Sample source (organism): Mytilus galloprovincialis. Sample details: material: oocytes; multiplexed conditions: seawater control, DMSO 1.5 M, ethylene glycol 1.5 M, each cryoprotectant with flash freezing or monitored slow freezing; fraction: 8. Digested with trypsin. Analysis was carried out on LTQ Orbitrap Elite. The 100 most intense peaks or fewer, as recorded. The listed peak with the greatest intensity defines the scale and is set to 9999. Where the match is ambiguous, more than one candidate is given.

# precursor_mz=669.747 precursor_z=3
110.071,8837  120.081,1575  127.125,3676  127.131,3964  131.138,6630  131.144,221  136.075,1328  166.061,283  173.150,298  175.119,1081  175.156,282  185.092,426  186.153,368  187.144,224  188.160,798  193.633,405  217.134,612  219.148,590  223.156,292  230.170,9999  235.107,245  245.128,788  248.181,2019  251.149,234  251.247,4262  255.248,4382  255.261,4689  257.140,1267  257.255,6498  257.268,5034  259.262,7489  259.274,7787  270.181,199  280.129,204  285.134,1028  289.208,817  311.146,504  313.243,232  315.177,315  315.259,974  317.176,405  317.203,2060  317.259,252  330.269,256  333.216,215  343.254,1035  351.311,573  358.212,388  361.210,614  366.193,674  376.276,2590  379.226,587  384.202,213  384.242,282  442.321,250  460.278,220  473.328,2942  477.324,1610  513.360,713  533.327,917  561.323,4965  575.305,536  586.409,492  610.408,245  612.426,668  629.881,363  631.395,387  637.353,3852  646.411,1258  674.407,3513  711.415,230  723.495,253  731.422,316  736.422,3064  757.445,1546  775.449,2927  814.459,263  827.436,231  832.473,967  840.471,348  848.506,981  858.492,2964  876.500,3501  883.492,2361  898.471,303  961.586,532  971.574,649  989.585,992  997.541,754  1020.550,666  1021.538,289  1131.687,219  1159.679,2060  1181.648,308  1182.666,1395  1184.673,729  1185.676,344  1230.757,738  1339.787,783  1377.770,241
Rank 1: [+229.1629]-MVDK[+229.1629]LNVYLPK[+229.1629], probability 90%
Molecular formula: C85[13C]12H162N17[15N]3O22S
Cleavages seen: 8 of 10
Peak annotations: [(127.125, "reporter"), (127.131, "reporter"), (131.138, "reporter"), (131.144, "reporter"), (136.075, "imm(Y)"), (230.170, "whole tag"), (333.216, "a1"), (361.210, "b1"), (376.276, "y1"), (460.278, "b2"), (473.328, "y2"), (575.305, "b3"), (586.409, "y3"), (629.881, "b7++"), (711.415, "b8++"), (1131.687, "a6"), (1159.679, "b6")]
Likely co-fragmented peptide: [+229.1629]-SPFITTIHFVC[+57.0215]TK[+229.1629] [z=3] - y2 477.324, b3 561.323, y3 637.353, b4 674.407, y4 736.422, b5 775.449, b6 876.500, y5 883.492, b7 989.585, y6 1020.550